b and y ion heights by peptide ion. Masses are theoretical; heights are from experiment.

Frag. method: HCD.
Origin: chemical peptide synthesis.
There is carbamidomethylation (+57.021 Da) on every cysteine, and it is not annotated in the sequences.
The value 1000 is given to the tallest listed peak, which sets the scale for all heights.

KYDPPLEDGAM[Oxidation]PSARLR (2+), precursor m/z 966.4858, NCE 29
-----
(763.393) 1000 y14^2
(958.452) 96 b8
(974.520) 56 y9
(175.119) 34 y1
(407.193) 27 b3
(902.438) 26 y16^2
(699.426) 22 y6
(487.764) 16 y9^2
(714.867) 13 y13^2
(288.203) 10 y2
(843.425) 9 b7
-----

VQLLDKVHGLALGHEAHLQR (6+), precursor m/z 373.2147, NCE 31
-----
(416.262) 1000 y3
(624.358) 920 y5
(474.244) 855 y8^2
(753.400) 854 y6
(303.178) 815 y2
(445.733) 709 y7^2
(553.320) 619 y4
(175.119) 568 y1
(480.260) 530 y13^3
(228.134) 424 b2
(277.164) 418 y4^2
(566.305) 401 y10^2
(297.491) 393 y7^3
(530.786) 341 y9^2
(651.357) 330 y12^2
(947.481) 219 y8
(719.887) 213 y13^2
(377.204) 211 y6^2
(312.682) 199 y5^2
(316.498) 148 y8^3
(594.324) 138 y16^3
(341.218) 116 b3
(354.193) 112 y9^3
(890.459) 84 y7
(208.634) 81 y3^2
(513.283) 73 y14^3
(622.847) 72 y11^2
(769.421) 59 y14^2
(1060.565) 56 y9
(377.872) 51 y10^3
(555.981) 50 y15^3
(1131.602) 35 y10
(1301.707) 14 y12
(1244.686) 10 y11
(311.855) 6 b8^3
-----

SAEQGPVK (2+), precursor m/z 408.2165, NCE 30
-----
(657.357) 1000 y6
(159.076) 499 b2
(400.255) 436 y4
(147.113) 393 y1
(528.314) 269 y5
(728.394) 216 y7
(343.234) 129 y3
(288.119) 78 b3
-----

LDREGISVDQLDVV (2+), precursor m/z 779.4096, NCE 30
-----
(1341.664) 1000 b12
(870.468) 936 b8
(684.367) 846 b6
(671.336) 736 b12^2
(1113.553) 735 b10
(985.495) 721 b9
(557.280) 499 b10^2
(217.155) 446 y2
(493.251) 376 b9^2
(771.400) 353 b7
(571.283) 260 b5
(1226.638) 250 b11
(613.822) 217 b11^2
(229.118) 149 b2
(385.219) 102 b3
(514.262) 97 b4
(435.738) 63 b8^2
(118.086) 48 y1
(332.182) 47 y3
(720.870) 41 b13^2
(1440.733) 38 b13
(386.203) 24 b7^2
-----

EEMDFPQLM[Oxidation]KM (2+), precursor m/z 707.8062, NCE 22
-----
(763.384) 1000 y6
(910.453) 208 y7
(259.092) 201 b2
(425.189) 185 y3
(1025.479) 185 y8
(1156.520) 164 y9
(652.228) 148 b5
(538.273) 137 y4
(578.764) 134 y9^2
(278.153) 111 y2
(505.160) 88 b4
(455.730) 50 y7^2
(666.331) 48 y5
(990.424) 48 b8
(390.133) 46 b3
(382.196) 37 y6^2
(1137.459) 34 b9
(877.340) 25 b7
(513.243) 22 y8^2
(643.285) 18 y10^2
(150.058) 14 y1
(749.281) 11 b6
(633.281) 11 b10^2
-----

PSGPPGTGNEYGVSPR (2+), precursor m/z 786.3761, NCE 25
-----
(665.823) 1000 y13^2
(694.334) 797 y14^2
(737.850) 326 y15^2
(1233.586) 302 y12
(978.464) 254 y9
(359.204) 247 y3
(678.357) 111 y6
(272.172) 97 y2
(515.294) 90 y5
(1079.512) 70 y10
(339.166) 68 b4
(1213.548) 67 b13
(185.092) 65 b2
(1136.533) 64 y11
(617.297) 56 y12^2
(807.400) 55 y7
(1387.660) 52 y14
(242.114) 50 b3
(894.395) 49 b10
(1330.639) 44 y13
(765.353) 37 b9
(493.241) 37 b6
(594.288) 36 b7
(1300.580) 34 b14
(921.442) 30 y8
(175.119) 21 y1
-----

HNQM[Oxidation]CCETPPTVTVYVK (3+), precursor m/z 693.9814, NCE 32
-----
(502.295) 1000 y9^2
(1003.582) 838 y9
(906.529) 608 y8
(687.234) 307 b5
(453.768) 293 y8^2
(527.203) 278 b4
(1077.355) 232 b8
(976.307) 231 b7
(847.264) 152 b6
(264.105) 151 b4^2
(147.113) 147 y1
(252.109) 134 b2
(539.181) 132 b8^2
(609.361) 124 y5
(409.245) 114 y3
(809.477) 105 y7
(708.429) 87 y6
(344.121) 82 b5^2
(1104.630) 69 y10
(508.313) 66 y4
(246.181) 65 y2
-----

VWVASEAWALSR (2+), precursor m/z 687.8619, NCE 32
-----
(1089.569) 1000 y10
(990.500) 967 y9
(286.155) 884 b2
(919.463) 449 y8
(703.389) 241 y6
(632.352) 167 y5
(832.431) 143 y7
(385.223) 125 b3
(446.272) 113 y4
(175.119) 99 y1
(262.151) 59 y2
(456.261) 39 b4
(375.235) 35 y3
(1275.648) 34 y11
-----

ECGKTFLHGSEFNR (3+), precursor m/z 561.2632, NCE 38
-----
(709.326) 1000 y6
(846.385) 367 y7
(423.696) 340 y7^2
(652.305) 203 y5
(175.119) 138 y1
(436.230) 122 y3
(959.469) 105 y8
(604.296) 91 y10^2
(696.855) 63 y12^2
(1106.538) 59 y9
(565.273) 51 y4
(480.238) 47 y8^2
(290.081) 40 b2
(1207.585) 38 y10
(289.162) 31 y2
(553.773) 23 y9^2
(576.245) 18 b5
(668.344) 14 y11^2
(836.397) 10 b7
(776.870) 10 y13^2
(475.197) 9 b4
(487.232) 9 b8^2
(283.140) 8 y4^2
-----

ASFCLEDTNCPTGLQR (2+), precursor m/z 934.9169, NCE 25
-----
(671.383) 1000 y6
(1290.574) 646 y11
(1161.532) 646 y10
(831.414) 422 y7
(945.457) 374 y8
(1046.505) 355 y9
(1403.658) 323 y12
(303.178) 290 y2
(1198.450) 280 b10
(855.882) 266 y14^2
(473.283) 255 y4
(782.348) 234 y13^2
(175.119) 154 y1
(579.260) 147 b5
(466.175) 146 b4
(708.302) 135 b6
(823.329) 124 b7
(924.377) 102 b8
(1038.420) 84 b9
(416.262) 77 y3
(1563.689) 61 y13
(1566.656) 47 b14
(1396.551) 45 b12
(899.398) 42 y15^2
(574.331) 40 y5
(306.145) 26 b3
(1694.715) 14 b15
(702.333) 13 y12^2
(1453.572) 11 b13
-----

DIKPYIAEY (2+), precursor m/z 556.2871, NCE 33
-----
(182.081) 1000 y1
(730.413) 188 b6
(617.329) 159 b5
(801.451) 135 b7
(229.118) 106 b2
(883.456) 87 y7
(930.493) 71 b8
(311.124) 38 y2
(357.213) 31 b3
(382.161) 17 y3
(755.361) 14 y6
(495.245) 6 y4
(454.266) 5 b4
(365.710) 5 b6^2
(309.168) 3 b5^2
-----